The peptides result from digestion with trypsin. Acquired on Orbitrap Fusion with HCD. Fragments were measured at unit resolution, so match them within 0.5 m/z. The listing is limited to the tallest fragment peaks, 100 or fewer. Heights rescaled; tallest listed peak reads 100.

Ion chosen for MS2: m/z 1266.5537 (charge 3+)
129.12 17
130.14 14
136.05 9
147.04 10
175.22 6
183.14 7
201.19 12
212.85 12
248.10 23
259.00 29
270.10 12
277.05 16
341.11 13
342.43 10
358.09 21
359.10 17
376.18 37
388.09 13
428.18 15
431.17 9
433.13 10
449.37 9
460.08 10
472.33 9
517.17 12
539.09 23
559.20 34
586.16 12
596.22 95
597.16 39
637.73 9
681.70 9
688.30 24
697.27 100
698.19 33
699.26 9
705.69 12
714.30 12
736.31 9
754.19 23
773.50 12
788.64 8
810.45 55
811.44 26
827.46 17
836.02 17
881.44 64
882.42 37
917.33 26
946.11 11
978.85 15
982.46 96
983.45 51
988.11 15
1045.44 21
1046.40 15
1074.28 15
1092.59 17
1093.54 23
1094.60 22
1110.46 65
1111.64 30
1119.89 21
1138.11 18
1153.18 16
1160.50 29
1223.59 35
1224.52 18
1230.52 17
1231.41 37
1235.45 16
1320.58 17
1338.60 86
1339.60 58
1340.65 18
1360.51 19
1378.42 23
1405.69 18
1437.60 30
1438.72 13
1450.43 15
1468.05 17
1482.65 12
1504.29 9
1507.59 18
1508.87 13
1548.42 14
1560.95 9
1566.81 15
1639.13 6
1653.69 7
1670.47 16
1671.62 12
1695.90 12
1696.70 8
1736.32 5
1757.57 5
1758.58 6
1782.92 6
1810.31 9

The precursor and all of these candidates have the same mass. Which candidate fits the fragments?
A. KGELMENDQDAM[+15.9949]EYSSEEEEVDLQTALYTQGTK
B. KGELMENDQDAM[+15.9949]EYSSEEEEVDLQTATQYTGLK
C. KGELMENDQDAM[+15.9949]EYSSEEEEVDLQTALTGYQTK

KGELMENDQDAM[+15.9949]EYSSEEEEVDLQTALTGYQTK, listed as C. The number of matched b and y ions is 27 for A, 25 for B and 30 for C.

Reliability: high
Assignments: 147.04 is y1 | 248.10 is y2 | 376.18 is y3 | 539.09 is y4 | 270.10 is y4^2 | 596.22 is y5 | 697.27 is y6 | 810.45 is y7 | 881.44 is y8 | 982.46 is y9 | 1110.46 is y10 | 1223.59 is y11 | 1338.60 is y12 | 1437.60 is y13 | 1566.81 is y14 | 1695.90 is y15 | 428.18 is b4 | 559.20 is b5 | 688.30 is b6 | 917.33 is b8 | 1045.44 is b9 | 1160.50 is b10 | 1231.41 is b11 | 1378.42 is b12 | 1507.59 is b13 | 754.19 is b13^2 | 1670.47 is b14 | 836.02 is b14^2 | 1757.57 is b15 | 1230.52 is b21^2 | 358.09 is y3-H2O | 1320.58 is y12-H2O | 1360.51 is b12-H2O | 1653.69 is b14-NH3 | 136.05 is imm Y | 597.16 is y5 iso1 | 698.19 is y6 iso1 | 811.44 is y7 iso1 | 882.42 is y8 iso1 | 983.45 is y9 iso1 | 1046.40 is b9 iso1 | 1111.64 is y10 iso1 | 1224.52 is y11 iso1 | 1339.60 is y12 iso1 | 1438.72 is y13 iso1 | 1671.62 is b14 iso1 | 1696.70 is y15 iso1 | 1758.58 is b15 iso1